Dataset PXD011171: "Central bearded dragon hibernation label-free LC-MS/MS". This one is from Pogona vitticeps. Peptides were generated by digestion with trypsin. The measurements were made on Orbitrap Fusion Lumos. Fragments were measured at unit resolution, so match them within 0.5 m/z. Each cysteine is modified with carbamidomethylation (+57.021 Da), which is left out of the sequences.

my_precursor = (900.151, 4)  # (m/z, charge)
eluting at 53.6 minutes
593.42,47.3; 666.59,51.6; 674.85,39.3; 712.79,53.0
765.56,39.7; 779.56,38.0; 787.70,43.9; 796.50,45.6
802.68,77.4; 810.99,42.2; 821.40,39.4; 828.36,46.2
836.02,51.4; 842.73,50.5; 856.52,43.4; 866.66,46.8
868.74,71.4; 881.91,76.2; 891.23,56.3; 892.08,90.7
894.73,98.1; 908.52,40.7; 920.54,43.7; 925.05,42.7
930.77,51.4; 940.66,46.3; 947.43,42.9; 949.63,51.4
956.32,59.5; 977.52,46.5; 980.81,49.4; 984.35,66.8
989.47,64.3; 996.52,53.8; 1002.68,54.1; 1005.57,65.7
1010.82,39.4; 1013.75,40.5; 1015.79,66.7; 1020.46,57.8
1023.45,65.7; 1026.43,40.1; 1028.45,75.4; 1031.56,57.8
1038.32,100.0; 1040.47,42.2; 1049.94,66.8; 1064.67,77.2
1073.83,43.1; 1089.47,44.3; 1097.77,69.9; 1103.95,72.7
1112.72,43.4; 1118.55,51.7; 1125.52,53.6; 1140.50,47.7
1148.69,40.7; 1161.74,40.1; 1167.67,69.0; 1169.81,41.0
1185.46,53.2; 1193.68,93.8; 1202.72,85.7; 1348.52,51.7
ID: NNEHYECTHYPSHLEYMKAPDAMEKAVYLG - 0.90
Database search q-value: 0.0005; From protein: Catechol O-methyltransferase (COMT, A0A6J0UPE0); Location: 235-264; Precursor neutral mass: 3596.575 Da; Order taken from the database: N1-C7, T8-H9, P11-L14, E15-K18, P20-M23, E24-G30
Fragment assignments: 1193.68: y11 | 1167.67: b18++ | 1125.52: y20++ | 1185.46: b9 | 1348.52: b10 | 947.43: b7 | 908.52: y16++ | 779.56: y7